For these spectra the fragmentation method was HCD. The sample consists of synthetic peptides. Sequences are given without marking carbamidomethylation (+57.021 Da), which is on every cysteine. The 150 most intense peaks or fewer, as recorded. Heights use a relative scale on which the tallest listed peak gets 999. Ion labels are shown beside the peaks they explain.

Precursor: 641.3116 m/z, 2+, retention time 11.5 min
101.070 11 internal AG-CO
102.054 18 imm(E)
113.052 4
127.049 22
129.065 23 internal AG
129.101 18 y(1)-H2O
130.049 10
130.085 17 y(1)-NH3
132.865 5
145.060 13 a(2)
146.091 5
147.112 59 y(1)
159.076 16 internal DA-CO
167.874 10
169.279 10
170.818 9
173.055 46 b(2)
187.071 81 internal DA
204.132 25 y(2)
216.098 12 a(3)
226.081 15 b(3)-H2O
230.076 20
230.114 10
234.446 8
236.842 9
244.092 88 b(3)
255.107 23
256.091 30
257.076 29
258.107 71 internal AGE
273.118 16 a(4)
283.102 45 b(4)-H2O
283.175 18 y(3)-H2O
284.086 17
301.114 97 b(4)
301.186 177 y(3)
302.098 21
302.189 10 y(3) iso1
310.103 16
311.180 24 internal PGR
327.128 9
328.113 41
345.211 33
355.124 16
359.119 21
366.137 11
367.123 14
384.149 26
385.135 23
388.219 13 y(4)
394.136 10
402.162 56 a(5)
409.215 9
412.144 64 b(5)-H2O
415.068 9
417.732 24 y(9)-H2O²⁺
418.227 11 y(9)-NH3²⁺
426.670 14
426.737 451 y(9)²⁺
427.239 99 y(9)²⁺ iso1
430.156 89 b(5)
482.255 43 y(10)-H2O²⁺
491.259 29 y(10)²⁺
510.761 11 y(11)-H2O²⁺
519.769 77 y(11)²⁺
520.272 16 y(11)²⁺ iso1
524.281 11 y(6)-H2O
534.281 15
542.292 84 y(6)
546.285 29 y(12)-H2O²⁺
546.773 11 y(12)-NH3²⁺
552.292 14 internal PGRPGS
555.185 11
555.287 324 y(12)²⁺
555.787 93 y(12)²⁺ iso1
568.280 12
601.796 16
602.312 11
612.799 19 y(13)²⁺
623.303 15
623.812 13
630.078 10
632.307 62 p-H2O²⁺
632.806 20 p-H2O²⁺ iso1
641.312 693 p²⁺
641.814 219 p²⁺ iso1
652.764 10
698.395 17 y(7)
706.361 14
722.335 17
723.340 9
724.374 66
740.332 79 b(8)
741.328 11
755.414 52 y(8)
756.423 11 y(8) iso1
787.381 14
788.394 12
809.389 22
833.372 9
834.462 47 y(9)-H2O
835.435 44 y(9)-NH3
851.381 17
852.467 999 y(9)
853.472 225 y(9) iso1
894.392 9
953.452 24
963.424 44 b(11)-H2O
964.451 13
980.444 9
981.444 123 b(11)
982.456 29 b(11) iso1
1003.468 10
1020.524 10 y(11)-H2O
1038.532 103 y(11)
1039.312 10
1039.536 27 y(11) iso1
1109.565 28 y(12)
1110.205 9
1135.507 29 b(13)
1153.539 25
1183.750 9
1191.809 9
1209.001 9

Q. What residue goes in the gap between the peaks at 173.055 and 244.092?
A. Here the gap is 71.037, a match for alanine (A) with its residue mass of 71.037.

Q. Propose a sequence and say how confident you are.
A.
1) GDAGEPGRPGSPGK (high)

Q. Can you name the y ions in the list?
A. y1, y2, y3, y4, y6, y7, y8, y9, y10, y11, y12 and y13.

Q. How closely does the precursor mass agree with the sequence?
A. Calc. m/z 641.3127, error -1.8 ppm.

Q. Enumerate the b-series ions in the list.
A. b2, b3, b4, b5, b8, b11 and b13.

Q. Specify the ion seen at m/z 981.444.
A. Assignment for m/z 981.444: b(11), i.e. the first 11 residues (GDAGEPGRPGS), charge 1+.